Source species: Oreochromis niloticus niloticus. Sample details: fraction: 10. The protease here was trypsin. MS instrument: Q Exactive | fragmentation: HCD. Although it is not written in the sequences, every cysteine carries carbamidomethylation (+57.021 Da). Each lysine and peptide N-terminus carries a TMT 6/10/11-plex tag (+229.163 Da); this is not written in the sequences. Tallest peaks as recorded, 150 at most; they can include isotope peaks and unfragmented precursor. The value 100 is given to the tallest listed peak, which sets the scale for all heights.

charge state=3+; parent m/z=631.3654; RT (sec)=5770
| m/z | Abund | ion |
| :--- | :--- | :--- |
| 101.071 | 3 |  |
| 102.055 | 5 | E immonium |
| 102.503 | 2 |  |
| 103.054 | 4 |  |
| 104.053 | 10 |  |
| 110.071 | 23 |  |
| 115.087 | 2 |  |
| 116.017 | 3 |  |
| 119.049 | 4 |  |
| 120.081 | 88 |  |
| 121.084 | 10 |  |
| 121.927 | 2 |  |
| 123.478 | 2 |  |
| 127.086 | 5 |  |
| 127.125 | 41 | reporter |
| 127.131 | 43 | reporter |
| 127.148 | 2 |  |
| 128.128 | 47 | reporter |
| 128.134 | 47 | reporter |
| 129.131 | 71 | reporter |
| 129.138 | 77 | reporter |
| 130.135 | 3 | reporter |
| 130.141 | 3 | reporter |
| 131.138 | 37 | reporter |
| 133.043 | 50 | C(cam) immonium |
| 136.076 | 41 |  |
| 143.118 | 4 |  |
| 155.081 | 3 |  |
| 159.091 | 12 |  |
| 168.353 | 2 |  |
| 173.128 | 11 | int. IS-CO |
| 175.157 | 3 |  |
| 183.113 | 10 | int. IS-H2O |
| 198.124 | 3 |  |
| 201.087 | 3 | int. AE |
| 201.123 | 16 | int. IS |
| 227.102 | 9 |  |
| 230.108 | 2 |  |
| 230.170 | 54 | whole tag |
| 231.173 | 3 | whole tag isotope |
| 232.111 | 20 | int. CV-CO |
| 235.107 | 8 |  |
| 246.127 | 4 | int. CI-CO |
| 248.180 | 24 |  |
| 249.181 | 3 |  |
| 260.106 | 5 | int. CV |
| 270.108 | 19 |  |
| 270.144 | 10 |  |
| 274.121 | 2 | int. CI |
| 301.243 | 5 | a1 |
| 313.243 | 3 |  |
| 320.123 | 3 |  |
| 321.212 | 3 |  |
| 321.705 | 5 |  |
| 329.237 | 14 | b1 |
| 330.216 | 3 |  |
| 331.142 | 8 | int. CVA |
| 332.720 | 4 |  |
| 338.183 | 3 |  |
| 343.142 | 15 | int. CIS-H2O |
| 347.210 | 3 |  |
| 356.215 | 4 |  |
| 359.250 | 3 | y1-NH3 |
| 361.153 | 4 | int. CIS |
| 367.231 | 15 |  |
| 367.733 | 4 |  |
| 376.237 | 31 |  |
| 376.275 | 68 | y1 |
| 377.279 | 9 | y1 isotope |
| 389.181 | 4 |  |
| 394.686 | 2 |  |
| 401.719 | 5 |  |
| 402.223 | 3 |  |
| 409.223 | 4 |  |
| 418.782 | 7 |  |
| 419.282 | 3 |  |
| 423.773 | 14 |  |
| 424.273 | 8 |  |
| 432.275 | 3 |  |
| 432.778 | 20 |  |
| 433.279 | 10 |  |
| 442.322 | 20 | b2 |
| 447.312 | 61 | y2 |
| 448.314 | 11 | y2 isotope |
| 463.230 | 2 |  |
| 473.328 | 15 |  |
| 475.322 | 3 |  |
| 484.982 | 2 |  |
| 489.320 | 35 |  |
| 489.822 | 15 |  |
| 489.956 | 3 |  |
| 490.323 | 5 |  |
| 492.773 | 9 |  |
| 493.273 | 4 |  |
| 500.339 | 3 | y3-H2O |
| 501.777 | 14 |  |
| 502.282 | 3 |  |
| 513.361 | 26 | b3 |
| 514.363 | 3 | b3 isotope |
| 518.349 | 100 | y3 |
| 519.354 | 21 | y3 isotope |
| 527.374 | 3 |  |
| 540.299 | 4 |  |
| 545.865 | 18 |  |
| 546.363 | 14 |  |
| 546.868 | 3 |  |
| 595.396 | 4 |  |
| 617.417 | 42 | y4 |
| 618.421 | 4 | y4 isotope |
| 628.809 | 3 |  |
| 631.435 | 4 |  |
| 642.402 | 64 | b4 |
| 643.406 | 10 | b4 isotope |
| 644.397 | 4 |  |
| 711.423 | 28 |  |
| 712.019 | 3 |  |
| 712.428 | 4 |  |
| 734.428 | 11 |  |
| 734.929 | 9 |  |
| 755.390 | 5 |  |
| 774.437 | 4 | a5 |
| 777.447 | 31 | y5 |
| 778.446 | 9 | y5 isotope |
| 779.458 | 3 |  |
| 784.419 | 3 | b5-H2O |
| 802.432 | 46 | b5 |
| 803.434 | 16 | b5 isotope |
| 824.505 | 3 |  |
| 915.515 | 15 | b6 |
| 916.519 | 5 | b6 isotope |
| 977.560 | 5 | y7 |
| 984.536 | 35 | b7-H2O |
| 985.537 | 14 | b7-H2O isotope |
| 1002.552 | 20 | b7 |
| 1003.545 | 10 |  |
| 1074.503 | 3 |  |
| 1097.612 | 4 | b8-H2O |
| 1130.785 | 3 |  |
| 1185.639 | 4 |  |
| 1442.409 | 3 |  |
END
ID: VLAECISLCVAAK
Probability correct: 99%
Elemental formula: C77[13C]8H148N18[15N]2O23S2; Explained intensity: 63%; Protein: Hemoglobin subunit epsilon 1 (HBE1, A0A669B8U4); Residues: 166-178; Measured neutral mass: 1891.074 Da